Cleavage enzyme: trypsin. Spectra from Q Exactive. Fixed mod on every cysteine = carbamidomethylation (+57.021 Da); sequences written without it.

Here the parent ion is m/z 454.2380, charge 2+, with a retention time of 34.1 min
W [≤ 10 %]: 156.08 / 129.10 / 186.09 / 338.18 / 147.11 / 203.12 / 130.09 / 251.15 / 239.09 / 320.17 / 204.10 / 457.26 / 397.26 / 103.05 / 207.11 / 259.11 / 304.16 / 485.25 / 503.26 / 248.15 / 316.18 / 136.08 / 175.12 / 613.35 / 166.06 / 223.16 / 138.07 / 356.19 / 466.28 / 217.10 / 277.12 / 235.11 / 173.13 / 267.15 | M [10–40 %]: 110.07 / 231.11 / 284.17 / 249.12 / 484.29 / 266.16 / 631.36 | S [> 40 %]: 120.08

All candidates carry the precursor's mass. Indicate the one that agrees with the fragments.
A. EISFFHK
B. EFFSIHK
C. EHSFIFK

B (EFFSIHK). b and y ion matches: 2 for A, 7 for B and 1 for C.

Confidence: 99%
Annotated peaks: immonium H (110.07), immonium F (120.08), y1-18 (129.10), y1-17 (130.09), y1 (147.11), internal FS-28 (207.11), internal FS-18 (217.10), internal IH-28 (223.16), internal FS (235.11), a2 (249.12), internal IH (251.15), b2-18 (259.11), y2-18 (266.16), y2-17 (267.15), b2 (277.12), y2 (284.17), y5^2 (316.18), internal SIH-18 (320.17), internal SIH (338.18), y3 (397.26), y4-18 (466.28), y4 (484.29), internal FSIH (485.25), y5-18 (613.35), y5 (631.36)